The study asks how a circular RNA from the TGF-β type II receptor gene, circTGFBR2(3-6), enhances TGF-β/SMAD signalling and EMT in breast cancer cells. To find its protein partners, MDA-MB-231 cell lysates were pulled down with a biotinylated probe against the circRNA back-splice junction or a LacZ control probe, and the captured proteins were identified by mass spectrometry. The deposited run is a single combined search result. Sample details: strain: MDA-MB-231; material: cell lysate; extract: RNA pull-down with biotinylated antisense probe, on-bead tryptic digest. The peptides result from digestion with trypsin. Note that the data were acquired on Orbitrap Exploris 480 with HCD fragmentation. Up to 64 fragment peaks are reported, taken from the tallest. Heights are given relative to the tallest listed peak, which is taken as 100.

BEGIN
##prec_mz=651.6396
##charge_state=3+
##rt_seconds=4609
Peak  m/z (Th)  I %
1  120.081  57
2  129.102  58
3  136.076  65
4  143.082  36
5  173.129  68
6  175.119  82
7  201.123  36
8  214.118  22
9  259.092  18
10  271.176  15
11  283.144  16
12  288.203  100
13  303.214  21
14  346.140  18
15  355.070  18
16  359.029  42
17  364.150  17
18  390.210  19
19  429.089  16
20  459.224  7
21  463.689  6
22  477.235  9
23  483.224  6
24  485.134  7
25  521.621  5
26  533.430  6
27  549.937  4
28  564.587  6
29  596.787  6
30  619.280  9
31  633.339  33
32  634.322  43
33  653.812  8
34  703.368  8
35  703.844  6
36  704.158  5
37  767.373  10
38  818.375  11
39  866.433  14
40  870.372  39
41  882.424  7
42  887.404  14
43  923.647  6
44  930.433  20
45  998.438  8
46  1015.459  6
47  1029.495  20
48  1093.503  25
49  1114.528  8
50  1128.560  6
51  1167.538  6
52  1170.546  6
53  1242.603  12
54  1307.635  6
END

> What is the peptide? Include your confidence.
AAEEFVNVYYTTM(+15.99)DKR
Match probability: 0.99
Could also be: none found

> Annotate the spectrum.
175.119 (y1) | 303.214 (y2) | 283.144 (y4^2+) | 767.373 (y6) | 930.433 (y7) | 1093.503 (y8) | 596.787 (y9^2+) | 653.812 (y10^2+) | 143.082 (b2) | 866.433 (y7-64) | 1029.495 (y8-64) | 120.081 (immonium F) | 136.076 (immonium Y)

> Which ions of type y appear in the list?
y1, y2, y4, y6, y7, y8, y9 and y10.

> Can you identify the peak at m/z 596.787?
You are looking at y9^2+ at m/z 596.787, which corresponds to the last 9 residues (VYYTTMDKR), charge 2+.

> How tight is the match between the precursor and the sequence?
The computed m/z is 651.6401; the error is therefore -0.8 ppm.